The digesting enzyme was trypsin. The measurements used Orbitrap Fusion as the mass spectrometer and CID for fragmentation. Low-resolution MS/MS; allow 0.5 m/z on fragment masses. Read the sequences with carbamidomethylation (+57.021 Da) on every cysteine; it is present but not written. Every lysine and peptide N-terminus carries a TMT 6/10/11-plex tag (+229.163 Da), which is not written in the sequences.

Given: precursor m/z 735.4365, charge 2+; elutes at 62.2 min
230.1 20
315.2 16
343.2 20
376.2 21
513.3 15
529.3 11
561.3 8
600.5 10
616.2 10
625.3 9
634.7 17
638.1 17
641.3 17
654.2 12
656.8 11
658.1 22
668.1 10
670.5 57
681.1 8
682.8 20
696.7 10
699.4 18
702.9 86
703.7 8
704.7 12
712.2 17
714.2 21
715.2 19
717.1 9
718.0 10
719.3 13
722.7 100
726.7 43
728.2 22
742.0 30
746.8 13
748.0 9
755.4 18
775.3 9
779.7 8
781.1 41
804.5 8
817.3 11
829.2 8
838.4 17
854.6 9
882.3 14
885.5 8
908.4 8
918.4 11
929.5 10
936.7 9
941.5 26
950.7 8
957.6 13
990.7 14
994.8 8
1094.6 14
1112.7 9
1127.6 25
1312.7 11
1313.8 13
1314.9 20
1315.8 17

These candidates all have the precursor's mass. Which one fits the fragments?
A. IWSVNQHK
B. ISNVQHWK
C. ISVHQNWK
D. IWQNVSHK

Choice A, IWSVNQHK. The counts of b and y ions that match are 14 for A, 6 for B, 8 for C and 10 for D.

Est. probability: 0.99
Explained peaks:
ion	m/z
p-H2O²⁺	726.7
y6	941.5
y7	1127.6
y1	376.2
b1	343.2
y4	755.4
y3	641.3
a1	315.2
y2	513.3
b7	1094.6
b6	957.6
b2	529.3
b3	616.2
y5	854.6